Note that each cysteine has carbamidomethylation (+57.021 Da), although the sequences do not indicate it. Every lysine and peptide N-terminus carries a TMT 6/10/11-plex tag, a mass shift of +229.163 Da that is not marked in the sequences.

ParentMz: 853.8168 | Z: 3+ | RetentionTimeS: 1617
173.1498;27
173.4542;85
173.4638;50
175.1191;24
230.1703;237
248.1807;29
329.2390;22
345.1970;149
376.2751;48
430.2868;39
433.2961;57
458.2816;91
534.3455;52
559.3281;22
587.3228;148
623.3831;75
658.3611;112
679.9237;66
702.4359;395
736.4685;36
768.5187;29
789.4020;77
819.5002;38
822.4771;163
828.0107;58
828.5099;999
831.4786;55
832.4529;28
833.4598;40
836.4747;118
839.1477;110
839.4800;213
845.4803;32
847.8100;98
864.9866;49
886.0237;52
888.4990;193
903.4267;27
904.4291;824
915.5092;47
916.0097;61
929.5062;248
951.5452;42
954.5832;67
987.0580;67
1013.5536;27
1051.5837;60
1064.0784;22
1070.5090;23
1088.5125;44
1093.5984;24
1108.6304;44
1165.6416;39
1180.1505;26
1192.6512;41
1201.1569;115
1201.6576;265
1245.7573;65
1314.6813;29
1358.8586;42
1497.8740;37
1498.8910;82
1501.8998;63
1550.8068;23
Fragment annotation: [(230.1703, "whole tag"), (345.1970, "b1"), (376.2751, "y1"), (430.2868, "a2"), (433.2961, "y2"), (458.2816, "b2"), (534.3455, "y3"), (559.3281, "a3"), (587.3228, "b3"), (623.3831, "y8++"), (658.3611, "b4"), (679.9237, "y9++"), (702.4359, "y5"), (736.4685, "y10++"), (768.5187, "internal PSILK"), (789.4020, "b5"), (819.5002, "y12-H2O++"), (828.5099, "y12++"), (831.4786, "y6"), (836.4747, "b11++"), (847.8100, "p-H2O+++"), (864.9866, "b12++"), (886.0237, "y13++"), (888.4990, "y7"), (904.4291, "b6"), (929.5062, "b13++"), (951.5452, "y14++"), (987.0580, "y15++"), (1013.5536, "b15++"), (1051.5837, "y16++"), (1064.0784, "b16++"), (1070.5090, "b8-H2O"), (1088.5125, "b8"), (1245.7573, "y8"), (1314.6813, "b10")]
Likeliest peptide: DIEAMDPSILKGEPATGK
Certainty: 99%
Mods: only the fixed ones | Elemental formula: C104[13C]12H194N23[15N]3O35S | Explained intensity: 71% | Bond coverage: 15 of 17 | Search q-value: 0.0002 | Protein: Vesicle-fusing ATPase (NSF, P46459) | Residues: 151-168 | Taxon: Homo sapiens | Neutral mass: 2558.429 Da

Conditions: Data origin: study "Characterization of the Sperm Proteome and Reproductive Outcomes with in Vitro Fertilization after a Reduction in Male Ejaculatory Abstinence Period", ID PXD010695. Sample species: Homo sapiens. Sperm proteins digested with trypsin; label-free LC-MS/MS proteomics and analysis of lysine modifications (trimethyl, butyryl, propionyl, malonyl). Sample conditions: material: sperm from semen; clinical group: normal. The peptides result from digestion with trypsin. MS/MS on Orbitrap Fusion, fragmentation by HCD.